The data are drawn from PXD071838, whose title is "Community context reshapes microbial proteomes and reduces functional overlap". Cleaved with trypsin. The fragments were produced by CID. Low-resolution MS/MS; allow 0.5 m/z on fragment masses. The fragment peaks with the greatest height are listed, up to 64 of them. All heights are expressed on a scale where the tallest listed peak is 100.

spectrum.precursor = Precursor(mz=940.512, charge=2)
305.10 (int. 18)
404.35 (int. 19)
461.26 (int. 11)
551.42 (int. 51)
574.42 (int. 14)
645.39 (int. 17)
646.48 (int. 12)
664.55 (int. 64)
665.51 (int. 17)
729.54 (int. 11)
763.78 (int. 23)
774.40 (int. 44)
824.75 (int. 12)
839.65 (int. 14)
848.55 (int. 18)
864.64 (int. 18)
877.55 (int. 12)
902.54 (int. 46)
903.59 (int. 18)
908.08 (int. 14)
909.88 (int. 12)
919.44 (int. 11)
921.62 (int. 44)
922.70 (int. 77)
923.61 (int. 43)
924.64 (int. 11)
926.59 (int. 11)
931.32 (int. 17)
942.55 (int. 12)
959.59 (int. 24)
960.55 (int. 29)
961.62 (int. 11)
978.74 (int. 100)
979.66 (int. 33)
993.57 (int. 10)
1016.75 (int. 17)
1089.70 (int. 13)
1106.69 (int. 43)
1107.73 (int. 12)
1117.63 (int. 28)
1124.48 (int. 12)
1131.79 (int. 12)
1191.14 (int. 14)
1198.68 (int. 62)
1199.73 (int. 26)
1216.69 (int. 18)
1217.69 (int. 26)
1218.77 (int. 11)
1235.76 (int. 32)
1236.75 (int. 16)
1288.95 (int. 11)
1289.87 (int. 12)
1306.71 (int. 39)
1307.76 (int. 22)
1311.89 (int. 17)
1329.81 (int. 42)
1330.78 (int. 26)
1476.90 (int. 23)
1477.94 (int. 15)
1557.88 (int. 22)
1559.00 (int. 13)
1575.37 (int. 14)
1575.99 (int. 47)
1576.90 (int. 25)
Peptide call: AIFEIAEQGGTVLFVGTK
Certainty: 0.99
Other contenders: none found
Mods: none
Formula: C87H138N20O26
Monoisotopic mass: 1879.0091 Da
Explained intensity: 67%
Bonds covered: 13 of 17
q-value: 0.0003
Protein match: Small ribosomal subunit protein uS2 (rpsB, A0A1M5YT62)
Taxon: Butyrivibrio fibrisolvens
Order not shown by the fragments: A1-I2, F3-E4, G16-K18
Ion assignments: 404.35 [y4] | 551.42 [y5] | 664.55 [y6] | 864.64 [y8] | 921.62 [y9] | 978.74 [y10] | 1106.69 [y11] | 1235.76 [y12] | 1306.71 [y13] | 848.55 [y16(2+)] | 461.26 [b4] | 574.42 [b5] | 645.39 [b6] | 774.40 [b7] | 902.54 [b8] | 959.59 [b9] | 1117.63 [b11] | 1216.69 [b12] | 1329.81 [b13] | 1476.90 [b14] | 1575.99 [b15] | 839.65 [y16-H2O(2+)] | 942.55 [b9-NH3] | 1198.68 [b12-H2O] | 1557.88 [b15-H2O] | 1089.70 [y11-NH3 or a11] | 665.51 [y6 iso1] | 979.66 [y10 iso1] | 1107.73 [y11 iso1] | 1236.75 [y12 iso1] | 1307.76 [y13 iso1] | 1330.78 [b13 iso1] | 1477.94 [b14 iso1] | 1559.00 [b15-H2O iso1] | 1576.90 [b15 iso1]